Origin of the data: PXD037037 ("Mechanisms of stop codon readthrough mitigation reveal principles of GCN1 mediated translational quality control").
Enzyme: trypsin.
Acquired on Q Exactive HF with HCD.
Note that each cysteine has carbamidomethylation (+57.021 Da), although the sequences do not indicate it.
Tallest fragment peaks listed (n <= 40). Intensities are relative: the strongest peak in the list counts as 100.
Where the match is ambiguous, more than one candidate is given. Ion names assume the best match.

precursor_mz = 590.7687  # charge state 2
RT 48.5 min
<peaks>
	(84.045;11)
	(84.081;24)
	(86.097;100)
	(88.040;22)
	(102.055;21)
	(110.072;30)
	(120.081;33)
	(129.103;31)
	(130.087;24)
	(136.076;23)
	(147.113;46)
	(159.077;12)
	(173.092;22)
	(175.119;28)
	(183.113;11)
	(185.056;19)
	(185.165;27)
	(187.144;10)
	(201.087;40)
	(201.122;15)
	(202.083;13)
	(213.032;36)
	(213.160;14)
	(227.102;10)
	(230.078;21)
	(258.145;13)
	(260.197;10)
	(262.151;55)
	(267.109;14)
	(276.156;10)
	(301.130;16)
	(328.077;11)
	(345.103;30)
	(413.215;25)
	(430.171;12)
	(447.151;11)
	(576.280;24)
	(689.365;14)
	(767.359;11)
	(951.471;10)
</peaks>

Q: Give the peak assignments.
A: y1 +K (147.11), y2 +E (276.16), y3 +H (413.22), y4 +Y (576.28), y5 +I (689.37), b2 +DN (230.08), b3 +D (345.10), y1-H2O (129.10), y1-NH3 (130.09), y2-H2O (258.15), b3-NH3 (328.08), a1 (88.04), a2 (202.08), internal HE (267.11), internal YH (301.13), internal YHE (430.17), E-H2O immonium (84.05), K-NH3 immonium (84.08), L/I immonium (86.10), E immonium (102.06), H immonium (110.07), F immonium (120.08), Y immonium (136.08)

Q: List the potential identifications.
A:
- DNDFIYHEK: near certain, 99%

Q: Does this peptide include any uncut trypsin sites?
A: No missed cleavages.

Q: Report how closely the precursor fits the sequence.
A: The calculated m/z comes out at 590.7671, for an error of +2.7 ppm.

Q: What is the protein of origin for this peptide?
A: Apoptosis-linked gene 2-interacting protein X 1 (alx-1, P34552, Caenorhabditis elegans), residues 320 to 328.

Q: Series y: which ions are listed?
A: y1, y2, y3, y4 and y5.